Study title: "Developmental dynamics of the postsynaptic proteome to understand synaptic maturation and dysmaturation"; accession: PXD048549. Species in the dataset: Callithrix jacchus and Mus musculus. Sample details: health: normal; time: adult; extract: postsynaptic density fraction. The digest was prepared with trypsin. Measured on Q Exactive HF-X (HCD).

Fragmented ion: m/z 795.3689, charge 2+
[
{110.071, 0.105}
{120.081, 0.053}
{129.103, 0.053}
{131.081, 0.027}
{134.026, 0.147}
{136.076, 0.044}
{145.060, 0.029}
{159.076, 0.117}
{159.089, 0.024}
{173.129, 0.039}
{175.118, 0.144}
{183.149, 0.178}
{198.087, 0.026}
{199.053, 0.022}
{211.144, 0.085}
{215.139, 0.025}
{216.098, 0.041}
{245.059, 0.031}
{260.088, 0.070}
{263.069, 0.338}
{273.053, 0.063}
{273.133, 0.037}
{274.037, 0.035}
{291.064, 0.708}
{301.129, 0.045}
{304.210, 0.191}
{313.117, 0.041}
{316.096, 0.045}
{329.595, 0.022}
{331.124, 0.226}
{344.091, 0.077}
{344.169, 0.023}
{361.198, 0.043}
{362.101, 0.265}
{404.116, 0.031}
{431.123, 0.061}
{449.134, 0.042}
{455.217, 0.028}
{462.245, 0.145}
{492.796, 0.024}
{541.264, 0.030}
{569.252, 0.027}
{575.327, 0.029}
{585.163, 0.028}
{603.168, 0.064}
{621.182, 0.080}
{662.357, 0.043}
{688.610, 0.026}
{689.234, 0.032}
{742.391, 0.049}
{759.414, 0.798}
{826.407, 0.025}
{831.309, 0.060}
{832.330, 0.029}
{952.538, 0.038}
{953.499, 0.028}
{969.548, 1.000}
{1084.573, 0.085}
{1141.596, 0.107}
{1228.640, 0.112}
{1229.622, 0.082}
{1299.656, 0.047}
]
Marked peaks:
175.118,y1
361.198,y2
462.245,y3
575.327,y4
662.357,y5
759.414,y6
969.548,y8
1084.573,y9
1141.596,y10
1228.640,y11
1299.656,y12
291.064,b2
362.101,b3
449.134,b4
621.182,b6
831.309,b8
344.169,y2-NH3
742.391,y6-NH3
273.053,b2-H2O
344.091,b3-H2O
431.123,b4-H2O
603.168,b6-H2O
134.026,a1
263.069,a2
131.081,int(AS-CO)
145.060,int(SG)
159.076,int(AS)
183.149,int(PI-CO)
198.087,int(ASG-H2O)
211.144,int(PI)
215.139,int(IT)
216.098,int(ASG)
260.088,int(SGD)
331.124,int(ASGD)
159.089,W immonium
Assignment: C[Carboxymethyl]EASGDPIPSITWR (very high)
PTMs: carboxymethylation on C1
Monoisotopic mass: 1588.7192 Da
Precursor mass error: +2.6 ppm
Intensity explained: 82%
Cleavages seen: 11 of 13
Termini: one end was not made by the enzyme
Order not shown by the fragments: C1-E2, P7-I8